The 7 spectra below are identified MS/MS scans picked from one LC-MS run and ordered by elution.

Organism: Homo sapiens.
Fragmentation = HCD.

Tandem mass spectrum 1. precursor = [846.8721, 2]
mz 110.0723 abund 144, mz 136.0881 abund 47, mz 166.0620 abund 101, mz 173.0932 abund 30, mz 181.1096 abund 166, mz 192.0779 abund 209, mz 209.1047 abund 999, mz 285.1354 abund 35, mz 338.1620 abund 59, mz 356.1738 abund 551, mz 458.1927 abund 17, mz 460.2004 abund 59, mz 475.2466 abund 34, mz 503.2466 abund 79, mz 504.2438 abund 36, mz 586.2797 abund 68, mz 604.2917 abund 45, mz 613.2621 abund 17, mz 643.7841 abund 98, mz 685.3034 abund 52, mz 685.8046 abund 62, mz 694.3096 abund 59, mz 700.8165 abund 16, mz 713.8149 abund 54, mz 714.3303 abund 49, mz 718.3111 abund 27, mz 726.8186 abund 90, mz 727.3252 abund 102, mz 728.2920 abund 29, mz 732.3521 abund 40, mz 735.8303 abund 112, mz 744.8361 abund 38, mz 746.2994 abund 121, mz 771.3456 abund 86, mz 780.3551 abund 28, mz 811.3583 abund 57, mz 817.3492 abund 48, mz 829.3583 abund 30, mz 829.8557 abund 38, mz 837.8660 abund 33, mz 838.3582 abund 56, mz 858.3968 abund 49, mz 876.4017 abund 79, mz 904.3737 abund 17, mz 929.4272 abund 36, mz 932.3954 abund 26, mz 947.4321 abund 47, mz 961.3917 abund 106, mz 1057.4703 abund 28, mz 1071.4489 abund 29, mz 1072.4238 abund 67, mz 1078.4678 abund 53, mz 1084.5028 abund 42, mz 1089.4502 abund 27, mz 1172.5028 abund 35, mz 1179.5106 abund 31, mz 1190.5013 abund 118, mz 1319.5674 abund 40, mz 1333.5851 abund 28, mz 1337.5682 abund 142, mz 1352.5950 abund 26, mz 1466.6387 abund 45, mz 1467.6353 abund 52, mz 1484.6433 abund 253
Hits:
1. AHFFTQGSAHSDTTAD [99%]
Elemental formula: C72H101N21O27
Mass error: +7.1 ppm
Protein match: Arylsulfatase A (ARSA, P15289)
Location: 396-411
Peak assignments: 746.2994 y7; 904.3737 y9; 961.3917 y10; 1089.4502 y11; 1190.5013 y12; 1337.5682 y13; 1484.6433 y14; 811.3583 y15(2+); 209.1047 b2; 356.1738 b3; 503.2466 b4; 604.2917 b5; 732.3521 b6; 876.4017 b8; 1084.5028 b10; 643.7841 b12(2+); 694.3096 b13(2+); 744.8361 b14(2+); 780.3551 b15(2+); 728.2920 y7-18; 1071.4489 y11-18; 1072.4238 y11-17; 1319.5674 y13-18; 1466.6387 y14-18; 338.1620 b3-18; 586.2797 b5-18; 858.3968 b8-18; 929.4272 b9-18; 685.3034 b13-18(2+); 735.8303 b14-18(2+); 771.3456 b15-18(2+); 181.1096 a2; 475.2466 a4; 837.8660 prec-18(2+); 838.3582 prec-17(2+); 173.0932 int TA; 285.1354 int HF; 110.0723 immonium H; 685.8046 b13-18(2+)+i; 1467.6353 y14-18+i

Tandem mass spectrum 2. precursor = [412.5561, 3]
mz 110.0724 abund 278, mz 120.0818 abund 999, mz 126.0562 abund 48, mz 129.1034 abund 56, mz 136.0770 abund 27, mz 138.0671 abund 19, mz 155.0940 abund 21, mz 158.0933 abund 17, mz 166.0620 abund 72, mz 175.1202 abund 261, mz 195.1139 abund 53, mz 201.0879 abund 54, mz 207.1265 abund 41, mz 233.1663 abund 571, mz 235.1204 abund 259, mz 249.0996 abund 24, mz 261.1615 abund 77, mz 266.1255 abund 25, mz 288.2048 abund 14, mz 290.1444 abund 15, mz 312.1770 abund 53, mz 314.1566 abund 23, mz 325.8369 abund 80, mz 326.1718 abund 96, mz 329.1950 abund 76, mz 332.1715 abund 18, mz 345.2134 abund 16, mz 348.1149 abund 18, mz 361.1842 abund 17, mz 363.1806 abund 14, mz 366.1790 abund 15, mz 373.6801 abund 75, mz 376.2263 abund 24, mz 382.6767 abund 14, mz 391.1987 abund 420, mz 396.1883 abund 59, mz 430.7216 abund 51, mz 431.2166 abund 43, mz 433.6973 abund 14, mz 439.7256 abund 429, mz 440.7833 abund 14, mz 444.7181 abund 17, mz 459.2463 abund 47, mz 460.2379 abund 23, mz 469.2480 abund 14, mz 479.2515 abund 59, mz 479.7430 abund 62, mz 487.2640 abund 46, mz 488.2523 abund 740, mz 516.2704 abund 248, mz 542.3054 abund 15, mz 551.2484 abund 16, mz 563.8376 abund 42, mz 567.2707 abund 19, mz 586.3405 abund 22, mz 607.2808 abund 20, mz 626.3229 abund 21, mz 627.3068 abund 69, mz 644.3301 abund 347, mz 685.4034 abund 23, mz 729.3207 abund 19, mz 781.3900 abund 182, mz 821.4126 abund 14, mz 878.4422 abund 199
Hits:
1. FLPPHQGFHR [99%]
Elemental formula: C59H82N18O12
Mass error: +8.5 ppm
Protein match: Arylsulfatase A (ARSA, P15289)
Location: 134-143
Peak assignments: 175.1202 y1; 312.1770 y2; 459.2463 y3; 516.2704 y4; 644.3301 y5; 781.3900 y6; 391.1987 y6(2+); 878.4422 y7; 439.7256 y7(2+); 488.2523 y8(2+); 325.8369 y8(3+); 261.1615 b2; 158.0933 y1-17; 627.3068 y5-17; 314.1566 y5-17(2+); 431.2166 y7-17(2+); 479.7430 y8-17(2+); 233.1663 a2; 195.1139 int PP; 207.1265 int PH-28; 235.1204 int PH; 266.1255 int HQ; 332.1715 int PPH; 363.1806 int PHQ; 567.2707 int PHQGF; 110.0724 immonium H; 120.0818 immonium F; 326.1718 y8(3+)+i

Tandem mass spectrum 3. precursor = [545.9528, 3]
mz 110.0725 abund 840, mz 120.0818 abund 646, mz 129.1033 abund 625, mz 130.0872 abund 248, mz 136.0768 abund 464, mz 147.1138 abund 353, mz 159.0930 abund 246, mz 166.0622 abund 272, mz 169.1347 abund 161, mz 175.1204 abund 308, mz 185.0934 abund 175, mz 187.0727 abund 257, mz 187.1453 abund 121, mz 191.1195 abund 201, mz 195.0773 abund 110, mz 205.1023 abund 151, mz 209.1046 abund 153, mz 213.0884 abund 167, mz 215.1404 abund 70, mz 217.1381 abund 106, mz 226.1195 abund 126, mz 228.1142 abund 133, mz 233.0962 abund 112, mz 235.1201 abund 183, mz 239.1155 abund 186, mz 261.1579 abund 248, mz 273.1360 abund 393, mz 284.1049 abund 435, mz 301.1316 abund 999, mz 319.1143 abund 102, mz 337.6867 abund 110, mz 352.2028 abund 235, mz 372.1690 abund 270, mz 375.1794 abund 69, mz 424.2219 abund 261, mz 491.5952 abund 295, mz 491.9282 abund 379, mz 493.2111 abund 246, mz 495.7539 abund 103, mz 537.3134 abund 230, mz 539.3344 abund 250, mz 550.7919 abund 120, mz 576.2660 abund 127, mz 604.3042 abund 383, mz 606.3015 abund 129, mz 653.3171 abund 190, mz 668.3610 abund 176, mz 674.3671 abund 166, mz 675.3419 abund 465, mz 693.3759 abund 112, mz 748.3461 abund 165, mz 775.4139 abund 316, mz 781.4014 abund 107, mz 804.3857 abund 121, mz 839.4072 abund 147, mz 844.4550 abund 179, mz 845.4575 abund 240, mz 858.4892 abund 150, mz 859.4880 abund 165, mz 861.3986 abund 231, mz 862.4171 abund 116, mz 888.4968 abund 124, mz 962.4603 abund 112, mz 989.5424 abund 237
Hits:
1. YHAFQTLTHIYNK [99%]
Elemental formula: C77H110N20O20
Mass error: +9.8 ppm
Protein match: UDP-glucose:glycoprotein glucosyltransferase 1 (UGGT1, Q9NYU2)
Location: 565-577
Peak assignments: 147.1138 y1; 261.1579 y2; 424.2219 y3; 674.3671 y5; 337.6867 y5(2+); 775.4139 y6; 888.4968 y7; 989.5424 y8; 668.3610 y11(2+); 491.5952 y12(3+); 301.1316 b2; 372.1690 b3; 748.3461 b6; 129.1033 y1-18; 130.0872 y1-17; 550.7919 y9-17(2+); 273.1360 a2; 187.1453 int TL-28; 209.1046 int HA; 215.1404 int TL; 239.1155 int TH; 352.2028 int LTH; 110.0725 immonium H; 120.0818 immonium F; 136.0768 immonium Y; 491.9282 y12(3+)+i

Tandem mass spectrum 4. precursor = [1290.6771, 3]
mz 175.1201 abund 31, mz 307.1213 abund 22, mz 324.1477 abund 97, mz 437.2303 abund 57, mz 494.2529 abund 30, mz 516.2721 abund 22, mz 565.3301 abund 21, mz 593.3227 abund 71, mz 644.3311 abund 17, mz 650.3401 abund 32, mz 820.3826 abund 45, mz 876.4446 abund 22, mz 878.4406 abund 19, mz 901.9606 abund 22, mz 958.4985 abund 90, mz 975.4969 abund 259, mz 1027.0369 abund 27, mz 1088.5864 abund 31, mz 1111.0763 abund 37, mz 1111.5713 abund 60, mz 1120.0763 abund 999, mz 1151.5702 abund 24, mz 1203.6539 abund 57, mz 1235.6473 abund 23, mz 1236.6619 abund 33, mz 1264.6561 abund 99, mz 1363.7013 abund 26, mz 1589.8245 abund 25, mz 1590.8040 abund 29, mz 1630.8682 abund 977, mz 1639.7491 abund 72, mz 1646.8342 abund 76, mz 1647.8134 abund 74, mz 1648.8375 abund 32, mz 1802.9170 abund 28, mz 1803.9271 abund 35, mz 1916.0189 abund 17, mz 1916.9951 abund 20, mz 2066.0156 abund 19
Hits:
1. (ac)-AEVLAARGYLTGMAGKWHLGVGPEGAFLPPHQGFHR [90%]
Elemental formula: C178H265N51O45S
Mass error: +9.3 ppm
Protein match: Arylsulfatase A (ARSA, P15289)
Location: 108-143
Peak assignments: 175.1201 y1; 516.2721 y4; 644.3311 y5; 878.4406 y7; 975.4969 y8; 1088.5864 y9; 1235.6473 y10; 1363.7013 y12; 1589.8245 y14; 1646.8342 y15; 1802.9170 y17; 901.9606 y17(2+); 1916.0189 y18; 958.4985 y18(2+); 1027.0369 y19(2+); 1120.0763 y20(2+); 1111.0763 y20-18(2+); 1111.5713 y20-17(2+); 324.1477 int WH; 437.2303 int WHL; 494.2529 int WHLG; 565.3301 int KWHL; 1803.9271 y17+i

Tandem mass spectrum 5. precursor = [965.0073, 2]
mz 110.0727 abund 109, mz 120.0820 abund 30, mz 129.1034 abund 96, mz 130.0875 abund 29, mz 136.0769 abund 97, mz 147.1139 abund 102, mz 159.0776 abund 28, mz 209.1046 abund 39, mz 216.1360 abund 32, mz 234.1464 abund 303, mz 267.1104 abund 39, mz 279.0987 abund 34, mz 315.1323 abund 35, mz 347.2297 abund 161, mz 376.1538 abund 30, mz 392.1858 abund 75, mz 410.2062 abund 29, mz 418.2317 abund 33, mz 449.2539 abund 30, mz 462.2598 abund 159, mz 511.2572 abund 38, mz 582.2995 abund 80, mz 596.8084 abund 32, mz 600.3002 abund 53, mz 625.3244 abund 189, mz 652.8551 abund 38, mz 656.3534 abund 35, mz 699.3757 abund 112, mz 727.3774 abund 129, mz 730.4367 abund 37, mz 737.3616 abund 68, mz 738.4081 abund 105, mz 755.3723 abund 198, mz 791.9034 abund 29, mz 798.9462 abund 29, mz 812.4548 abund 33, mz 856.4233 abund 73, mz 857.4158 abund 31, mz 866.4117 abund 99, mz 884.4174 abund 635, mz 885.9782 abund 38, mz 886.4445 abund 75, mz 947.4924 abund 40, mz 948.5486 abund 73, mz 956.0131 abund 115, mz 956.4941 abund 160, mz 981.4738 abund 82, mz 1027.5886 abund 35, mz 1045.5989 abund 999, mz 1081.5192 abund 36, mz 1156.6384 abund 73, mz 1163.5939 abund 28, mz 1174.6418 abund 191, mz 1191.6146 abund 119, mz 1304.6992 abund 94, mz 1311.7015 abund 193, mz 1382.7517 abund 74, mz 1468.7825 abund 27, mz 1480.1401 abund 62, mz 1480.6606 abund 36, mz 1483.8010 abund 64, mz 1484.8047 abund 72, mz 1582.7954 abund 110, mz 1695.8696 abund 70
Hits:
1. ASSSLTAHEPPLLYDLSK [99%]
Elemental formula: C86H137N21O29
Mass error: +5.7 ppm
Protein match: Arylsulfatase A (ARSA, P15289)
Location: 416-433
Peak assignments: 147.1139 y1; 234.1464 y2; 347.2297 y3; 462.2598 y4; 625.3244 y5; 738.4081 y6; 948.5486 y8; 1045.5989 y9; 1174.6418 y10; 1311.7015 y11; 656.3534 y11(2+); 1382.7517 y12; 1483.8010 y13; 798.9462 y14(2+); 885.9782 y16(2+); 159.0776 b2; 755.3723 b8; 884.4174 b9; 981.4738 b10; 1191.6146 b12; 1304.6992 b13; 652.8551 b13(2+); 1582.7954 b15; 791.9034 b15(2+); 1695.8696 b16; 129.1034 y1-18; 130.0875 y1-17; 216.1360 y2-18; 1027.5886 y9-18; 1156.6384 y10-18; 315.1323 b4-18; 600.3002 b7-18; 737.3616 b8-18; 866.4117 b9-18; 727.3774 a8; 856.4233 a9; 956.0131 prec-18(2+); 956.4941 prec-17(2+); 209.1046 int AH; 267.1104 int HE; 279.0987 int YD; 392.1858 int LYD; 699.3757 int PPLLYD; 110.0727 immonium H; 136.0769 immonium Y; 1484.8047 y13+i

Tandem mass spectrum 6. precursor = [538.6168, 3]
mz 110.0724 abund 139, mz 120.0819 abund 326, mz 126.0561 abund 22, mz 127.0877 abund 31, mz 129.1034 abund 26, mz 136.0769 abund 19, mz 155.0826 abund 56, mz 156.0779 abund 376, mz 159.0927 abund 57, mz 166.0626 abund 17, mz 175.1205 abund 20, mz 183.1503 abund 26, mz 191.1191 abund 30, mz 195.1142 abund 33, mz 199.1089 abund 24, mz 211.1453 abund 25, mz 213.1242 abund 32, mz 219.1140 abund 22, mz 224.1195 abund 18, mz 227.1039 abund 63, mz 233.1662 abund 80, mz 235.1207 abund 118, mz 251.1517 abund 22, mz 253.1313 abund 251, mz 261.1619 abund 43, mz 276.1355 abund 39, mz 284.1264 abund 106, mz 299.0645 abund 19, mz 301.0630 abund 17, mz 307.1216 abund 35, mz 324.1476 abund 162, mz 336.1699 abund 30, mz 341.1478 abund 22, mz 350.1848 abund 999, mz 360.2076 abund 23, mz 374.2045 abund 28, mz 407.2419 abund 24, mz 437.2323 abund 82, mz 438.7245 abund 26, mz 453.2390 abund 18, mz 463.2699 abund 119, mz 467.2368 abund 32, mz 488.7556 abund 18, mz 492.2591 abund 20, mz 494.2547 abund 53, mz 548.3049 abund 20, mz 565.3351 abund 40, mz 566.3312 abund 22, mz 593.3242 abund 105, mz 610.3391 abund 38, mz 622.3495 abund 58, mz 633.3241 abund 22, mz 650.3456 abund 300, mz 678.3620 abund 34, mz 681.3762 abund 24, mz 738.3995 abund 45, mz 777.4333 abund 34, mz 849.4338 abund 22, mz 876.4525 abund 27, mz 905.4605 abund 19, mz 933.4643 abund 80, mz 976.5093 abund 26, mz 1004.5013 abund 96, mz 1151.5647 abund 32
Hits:
1. WHLGVGPEGAFLPPH [99%]
Elemental formula: C78H108N20O18
Mass error: +8.4 ppm
Protein match: Arylsulfatase A (ARSA, P15289)
Location: 124-138
Peak assignments: 156.0779 y1; 253.1313 y2; 350.1848 y3; 463.2699 y4; 610.3391 y5; 681.3762 y6; 738.3995 y7; 324.1476 b2; 437.2323 b3; 494.2547 b4; 593.3242 b5; 650.3456 b6; 374.2045 b7(2+); 438.7245 b8(2+); 933.4643 b9; 467.2368 b9(2+); 1004.5013 b10; 1151.5647 b11; 235.1207 y2-18; 849.4338 y8-18; 622.3495 a6; 976.5093 a10; 127.0877 int GP-28; 155.0826 int GP; 183.1503 int LP-28; 191.1191 int AF-28; 195.1142 int PP; 199.1089 int PE-28; 211.1453 int LP; 219.1140 int AF; 227.1039 int PE; 233.1662 int FL-28; 251.1517 int HL; 261.1619 int FL; 276.1355 int GAF; 284.1264 int GPE; 341.1478 int GPEG; 407.2419 int HLGV; 110.0724 immonium H; 120.0819 immonium F; 159.0927 immonium W

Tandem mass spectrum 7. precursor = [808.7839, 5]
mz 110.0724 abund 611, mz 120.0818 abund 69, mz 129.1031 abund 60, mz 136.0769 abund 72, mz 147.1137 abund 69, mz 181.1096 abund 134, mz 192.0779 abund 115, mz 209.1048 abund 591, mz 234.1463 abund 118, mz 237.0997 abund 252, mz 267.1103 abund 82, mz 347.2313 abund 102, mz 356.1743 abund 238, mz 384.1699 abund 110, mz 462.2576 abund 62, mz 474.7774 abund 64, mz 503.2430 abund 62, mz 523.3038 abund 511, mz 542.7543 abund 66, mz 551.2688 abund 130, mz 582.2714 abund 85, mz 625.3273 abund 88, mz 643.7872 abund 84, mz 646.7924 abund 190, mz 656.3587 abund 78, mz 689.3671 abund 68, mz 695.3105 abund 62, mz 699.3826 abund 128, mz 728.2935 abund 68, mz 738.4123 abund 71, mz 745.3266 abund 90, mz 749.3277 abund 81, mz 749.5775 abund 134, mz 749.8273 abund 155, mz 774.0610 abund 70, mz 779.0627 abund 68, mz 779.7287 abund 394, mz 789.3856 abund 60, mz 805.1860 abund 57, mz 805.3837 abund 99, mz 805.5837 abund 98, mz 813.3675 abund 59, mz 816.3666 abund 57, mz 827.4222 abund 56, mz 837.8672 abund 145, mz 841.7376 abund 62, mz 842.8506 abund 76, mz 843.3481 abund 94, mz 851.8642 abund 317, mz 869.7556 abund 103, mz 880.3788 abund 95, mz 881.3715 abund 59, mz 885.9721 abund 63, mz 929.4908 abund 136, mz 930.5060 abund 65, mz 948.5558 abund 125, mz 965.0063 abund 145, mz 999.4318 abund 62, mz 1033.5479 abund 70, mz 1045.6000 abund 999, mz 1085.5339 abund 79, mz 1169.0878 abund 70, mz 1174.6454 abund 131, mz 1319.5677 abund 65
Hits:
1. (carb)-HFFTQGSAHSDTTADPAC(cam)HASSSLTAHEPPLLYDLSK [90%]
Elemental formula: C175H259N49O60S
Mass error: +9.6 ppm
Protein match: Arylsulfatase A (ARSA, P15289)
Location: 397-433
Peak assignments: 147.1137 y1; 234.1463 y2; 347.2313 y3; 462.2576 y4; 625.3273 y5; 738.4123 y6; 948.5558 y8; 474.7774 y8(2+); 1045.6000 y9; 523.3038 y9(2+); 1174.6454 y10; 656.3587 y11(2+); 885.9721 y16(2+); 929.4908 y17(2+); 965.0063 y18(2+); 1033.5479 y19(2+); 689.3671 y19(3+); 129.1031 y1-18; 805.1860 prec-18(5+); 805.3837 prec-17(5+); 181.1096 int AH-28; 209.1048 int AH; 267.1103 int HE; 110.0724 immonium H; 120.0818 immonium F; 136.0769 immonium Y; 805.5837 prec-17(5+)+i